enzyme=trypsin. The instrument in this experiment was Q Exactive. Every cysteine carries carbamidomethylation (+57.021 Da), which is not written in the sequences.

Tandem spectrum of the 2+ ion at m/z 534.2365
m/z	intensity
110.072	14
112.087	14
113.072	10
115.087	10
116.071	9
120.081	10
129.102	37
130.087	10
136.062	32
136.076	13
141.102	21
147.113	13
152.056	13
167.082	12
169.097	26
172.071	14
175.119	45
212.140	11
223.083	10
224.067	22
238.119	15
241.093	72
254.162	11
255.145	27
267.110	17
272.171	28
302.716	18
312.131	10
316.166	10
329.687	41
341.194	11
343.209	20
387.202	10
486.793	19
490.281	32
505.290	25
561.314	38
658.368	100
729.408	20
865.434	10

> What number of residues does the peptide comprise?
Peptide length = 10 residues.

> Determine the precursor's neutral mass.
The expression (m/z − 1.00728) × 2 evaluates to 1066.458 Da.

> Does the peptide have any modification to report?
Yes, it has phosphorylation on S3.

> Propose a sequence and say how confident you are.
NGS[Phospho]APAFAPR [very strong]

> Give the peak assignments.
imm. R-NH3 at 112.087, imm. F at 120.081, int. AP-CO at 141.102, int. AP at 169.097, b2 at 172.071, y1 at 175.119, b3-H3PO4 at 241.093, y2-H2O at 254.162, y2-NH3 at 255.145, y2 at 272.171, b4-H3PO4 at 312.131, int. PAF at 316.166, y6++ at 329.687, y3 at 343.209, int. APAF at 387.202, y4 at 490.281, y5 at 561.314, y6 at 658.368, y7 at 729.408

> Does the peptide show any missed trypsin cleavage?
No.

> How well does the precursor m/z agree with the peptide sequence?
A theoretical m/z of 534.2371 puts the error at -1.2 ppm.